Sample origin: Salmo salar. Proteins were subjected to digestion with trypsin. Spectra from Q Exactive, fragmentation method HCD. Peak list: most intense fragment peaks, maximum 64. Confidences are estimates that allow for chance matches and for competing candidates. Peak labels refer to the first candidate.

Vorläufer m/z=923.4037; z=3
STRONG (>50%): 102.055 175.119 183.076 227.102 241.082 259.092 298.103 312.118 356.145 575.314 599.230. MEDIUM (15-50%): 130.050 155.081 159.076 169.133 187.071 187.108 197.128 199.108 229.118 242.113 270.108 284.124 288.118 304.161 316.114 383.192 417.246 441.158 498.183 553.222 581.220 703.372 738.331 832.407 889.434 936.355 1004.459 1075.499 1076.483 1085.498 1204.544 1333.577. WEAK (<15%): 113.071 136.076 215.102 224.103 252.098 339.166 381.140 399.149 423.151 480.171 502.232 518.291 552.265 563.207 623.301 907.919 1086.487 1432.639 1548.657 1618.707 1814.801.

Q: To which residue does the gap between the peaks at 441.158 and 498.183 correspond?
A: The match is glycine (G): gap 57.025, residue mass 57.021.

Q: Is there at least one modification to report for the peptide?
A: Yes. To be listed: cyclisation to pyroglutamate on the N-terminus.

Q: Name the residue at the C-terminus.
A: R, that is, arginine.

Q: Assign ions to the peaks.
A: 175.12 (y(1)); 304.16 (y(2)); 417.25 (y(3)); 518.29 (y(4)); 575.31 (y(5)); 703.37 (y(6)); 832.41 (y(7)); 889.43 (y(8)); 1004.46 (y(9)); 1075.50 (y(10)); 1204.54 (y(11)); 1333.58 (y(12)); 1432.64 (y(13)); 1618.71 (y(15)); 907.92 (y(17)++); 1085.50 (y(20)++); 183.08 (b(2)); 312.12 (b(3)); 441.16 (b(4)); 498.18 (b(5)); 599.23 (b(6)); 1076.48 (y(20)-H2O++); 423.15 (b(4)-H2O); 480.17 (b(5)-H2O); 581.22 (b(6)-H2O); 936.36 (b(9)-H2O); 155.08 (a(2)); 284.12 (a(3)); 159.08 (internal-GT); 169.13 (internal-PV-CO); 187.07 (internal-EG); 187.11 (internal-DV-CO); 197.13 (internal-PV); 199.11 (internal-TP); 215.10 (internal-DV); 227.10 (internal-PE); 229.12 (internal-VE); 241.08 (internal-EE-H2O); 259.09 (internal-EE); 270.11 (internal-EGT-H2O); 288.12 (internal-EGT); 298.10 (internal-EEG-H2O); 316.11 (internal-EEG); 356.15 (internal-PEE); 383.19 (internal-PVAD); 552.27 (internal-PEEPV); 623.30 (internal-PEEPVA); 102.06 (imm(E))

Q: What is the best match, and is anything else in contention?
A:
1. [-17.0265]-QAEEGTPEEPVADVEEADGEQGTLER | firm, 99%

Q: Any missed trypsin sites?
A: None.